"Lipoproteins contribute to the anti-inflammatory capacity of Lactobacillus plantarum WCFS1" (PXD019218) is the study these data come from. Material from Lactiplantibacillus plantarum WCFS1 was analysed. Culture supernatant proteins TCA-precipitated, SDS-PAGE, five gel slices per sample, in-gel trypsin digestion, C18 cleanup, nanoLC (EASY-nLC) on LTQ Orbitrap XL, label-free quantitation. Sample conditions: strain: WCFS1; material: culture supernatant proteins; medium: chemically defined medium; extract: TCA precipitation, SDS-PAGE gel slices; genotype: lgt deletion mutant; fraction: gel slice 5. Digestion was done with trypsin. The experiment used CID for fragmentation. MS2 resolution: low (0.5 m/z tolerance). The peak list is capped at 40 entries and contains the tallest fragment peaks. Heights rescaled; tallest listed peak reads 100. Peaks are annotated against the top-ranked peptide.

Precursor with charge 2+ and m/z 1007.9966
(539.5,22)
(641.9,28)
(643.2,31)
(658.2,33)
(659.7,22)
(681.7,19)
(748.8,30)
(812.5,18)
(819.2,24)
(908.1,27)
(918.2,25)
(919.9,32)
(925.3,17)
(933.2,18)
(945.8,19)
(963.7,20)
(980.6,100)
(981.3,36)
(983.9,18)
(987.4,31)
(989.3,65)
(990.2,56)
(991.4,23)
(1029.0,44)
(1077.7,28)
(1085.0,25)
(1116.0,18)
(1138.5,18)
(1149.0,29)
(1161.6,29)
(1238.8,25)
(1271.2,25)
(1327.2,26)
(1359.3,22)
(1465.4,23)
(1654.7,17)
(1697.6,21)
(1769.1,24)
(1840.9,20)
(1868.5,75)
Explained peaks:
  1327.2 y12
  1085.0 b9
  1271.2 b11
  1868.5 b17
  919.9 b8-18
Peptide call: [Gln->pyro-Glu]-QVDFTNSYFDAGQSLLVK (fairly high)
Formula: C92H135N21O30
Bonds covered: 4 of 17
Precursor neutral mass: 2013.979 Da